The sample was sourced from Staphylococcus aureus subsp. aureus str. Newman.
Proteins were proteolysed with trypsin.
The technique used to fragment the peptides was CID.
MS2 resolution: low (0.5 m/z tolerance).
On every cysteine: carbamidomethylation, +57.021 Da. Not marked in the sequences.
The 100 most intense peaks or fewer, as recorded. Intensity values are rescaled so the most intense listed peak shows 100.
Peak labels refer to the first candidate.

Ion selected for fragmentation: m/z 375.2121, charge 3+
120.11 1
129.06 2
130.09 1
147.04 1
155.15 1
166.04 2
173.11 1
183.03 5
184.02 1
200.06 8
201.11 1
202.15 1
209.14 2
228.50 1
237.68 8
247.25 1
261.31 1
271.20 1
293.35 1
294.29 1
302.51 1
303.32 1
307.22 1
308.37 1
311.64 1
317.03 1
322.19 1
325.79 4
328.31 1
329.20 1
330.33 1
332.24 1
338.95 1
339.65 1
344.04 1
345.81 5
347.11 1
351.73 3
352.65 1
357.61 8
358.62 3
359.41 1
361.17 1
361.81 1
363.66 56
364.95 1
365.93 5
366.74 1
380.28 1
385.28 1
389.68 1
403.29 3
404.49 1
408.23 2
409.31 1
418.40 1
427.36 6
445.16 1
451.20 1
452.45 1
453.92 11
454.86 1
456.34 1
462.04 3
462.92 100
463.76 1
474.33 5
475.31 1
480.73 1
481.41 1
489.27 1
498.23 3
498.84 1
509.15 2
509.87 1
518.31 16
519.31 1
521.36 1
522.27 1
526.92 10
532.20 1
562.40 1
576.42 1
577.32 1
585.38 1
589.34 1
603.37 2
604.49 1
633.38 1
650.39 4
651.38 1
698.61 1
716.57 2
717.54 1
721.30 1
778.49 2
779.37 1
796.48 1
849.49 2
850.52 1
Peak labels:
- 403.29: y4
- 474.33: y5 +A
- 237.68: y5++
- 427.36: y8++ +HIE
- 462.92: y9++ +A
- 526.92: y10++ +Q
- 200.06: b2 +AQ
- 650.39: b6
- 325.79: b6++
- 453.92: y9-H2O++
- 183.03: b2-NH3
- 475.31: y5 isotope
- 651.38: b6 isotope
What it could be:
1) AQAHIEAGAKK [99%]
Modified residues: none | Calculated monoisotopic mass: 1122.6146 Da | Matched intensity: 51% | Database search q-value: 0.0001 | Observed mass: 1122.614 Da | Order not shown by the fragments: H4-E6, G8-K11